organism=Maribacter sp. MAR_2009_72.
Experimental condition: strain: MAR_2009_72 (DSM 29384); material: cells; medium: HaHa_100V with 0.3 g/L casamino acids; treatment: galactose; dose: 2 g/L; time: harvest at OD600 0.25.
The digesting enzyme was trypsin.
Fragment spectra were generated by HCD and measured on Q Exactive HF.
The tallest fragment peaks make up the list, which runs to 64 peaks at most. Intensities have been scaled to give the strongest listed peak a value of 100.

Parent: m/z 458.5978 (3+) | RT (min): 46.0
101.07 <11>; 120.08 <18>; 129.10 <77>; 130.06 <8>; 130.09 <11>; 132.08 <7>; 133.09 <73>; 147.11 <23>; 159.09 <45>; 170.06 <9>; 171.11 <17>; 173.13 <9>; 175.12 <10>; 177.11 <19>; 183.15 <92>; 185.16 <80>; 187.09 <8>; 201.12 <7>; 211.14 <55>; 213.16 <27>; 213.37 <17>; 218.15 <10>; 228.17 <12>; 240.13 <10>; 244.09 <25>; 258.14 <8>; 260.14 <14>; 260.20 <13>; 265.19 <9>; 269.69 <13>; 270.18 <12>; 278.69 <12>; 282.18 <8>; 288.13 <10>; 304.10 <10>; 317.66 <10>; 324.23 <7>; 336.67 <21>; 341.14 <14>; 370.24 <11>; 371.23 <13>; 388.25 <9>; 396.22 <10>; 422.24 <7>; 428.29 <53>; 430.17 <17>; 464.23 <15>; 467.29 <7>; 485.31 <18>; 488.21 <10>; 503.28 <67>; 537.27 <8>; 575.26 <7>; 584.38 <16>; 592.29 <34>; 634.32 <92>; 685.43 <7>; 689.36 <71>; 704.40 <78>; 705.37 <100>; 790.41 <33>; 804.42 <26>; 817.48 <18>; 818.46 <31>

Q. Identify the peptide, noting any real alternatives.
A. VKLGSVTWDQIK 99%

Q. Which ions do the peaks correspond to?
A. 129.10: y1-18 | 689.36: y5 | 503.28: y4 | 211.14: b2-17 | 159.09: imm W | 790.41: y6 | 147.11: y1 | 336.67: y5-17^2 | 485.31: b5 | 430.17: internal WDQ | 584.38: b6 | 260.20: y2 | 371.23: y3-17 | 228.17: b2 | 130.09: y1-17 | 370.24: y3-18 | 101.07: imm Q | 240.13: internal LGS-18 | 388.25: y3 | 258.14: internal LGS | 467.29: b5-18 | 685.43: b7 | 324.23: b3-17

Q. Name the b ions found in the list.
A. b2, b5, b6 and b7.

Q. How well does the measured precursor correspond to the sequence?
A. From the calculated m/z, 458.5978, an error of +0.1 ppm follows.